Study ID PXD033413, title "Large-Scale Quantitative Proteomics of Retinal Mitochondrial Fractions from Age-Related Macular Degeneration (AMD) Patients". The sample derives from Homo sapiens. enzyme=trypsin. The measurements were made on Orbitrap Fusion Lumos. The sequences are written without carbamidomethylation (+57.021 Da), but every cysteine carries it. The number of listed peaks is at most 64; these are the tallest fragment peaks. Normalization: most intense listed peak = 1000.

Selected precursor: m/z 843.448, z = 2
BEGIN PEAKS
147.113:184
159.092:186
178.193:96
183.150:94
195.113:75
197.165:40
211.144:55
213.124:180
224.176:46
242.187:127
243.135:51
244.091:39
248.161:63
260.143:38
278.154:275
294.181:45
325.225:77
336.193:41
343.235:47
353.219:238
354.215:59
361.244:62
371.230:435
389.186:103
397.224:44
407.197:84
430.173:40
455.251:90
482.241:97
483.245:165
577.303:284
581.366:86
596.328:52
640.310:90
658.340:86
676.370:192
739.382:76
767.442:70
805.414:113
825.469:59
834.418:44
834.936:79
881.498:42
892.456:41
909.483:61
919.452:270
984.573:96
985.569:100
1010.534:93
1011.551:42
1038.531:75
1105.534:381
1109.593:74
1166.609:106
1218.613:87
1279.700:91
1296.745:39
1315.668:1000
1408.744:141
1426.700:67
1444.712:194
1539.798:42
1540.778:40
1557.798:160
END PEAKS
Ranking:
#1 KLEPIWNEVGLEMK, very high
Mods: none
Formula: C77H124N18O22S
Calculated monoisotopic mass: 1684.8858 Da
Explained intensity: 78%
Bonds covered: 13 of 13
Taxon: Homo sapiens
Stretches of unproven order: none
Peak identities: 147.113: y1+ | 278.154: y2+ | 407.197: y3+ | 577.303: y5+ | 676.370: y6+ | 805.414: y7+ | 919.452: y8+ | 1105.534: y9+ | 1218.613: y10+ | 1315.668: y11+ | 658.340: y11++ | 1444.712: y12+ | 1557.798: y13+ | 242.187: b2+ | 371.230: b3+ | 581.366: b5+ | 767.442: b6+ | 881.498: b7+ | 1010.534: b8+ | 1109.593: b9+ | 1166.609: b10+ | 1279.700: b11+ | 1408.744: b12+ | 1539.798: b13+ | 260.143: y2-H2O+ | 389.186: y3-H2O+ | 1426.700: y12-H2O+ | 1540.778: y13-NH3+ | 224.176: b2-H2O+ | 353.219: b3-H2O+ | 343.235: a3+ | 834.936: p-NH3++ | 183.150: PI-CO internal | 211.144: PI internal | 243.135: LE internal | 244.091: NE internal | 397.224: PIW internal | 430.173: WNE internal | 640.310: PIWNE internal | 739.382: PIWNEV internal | 159.092: W immonium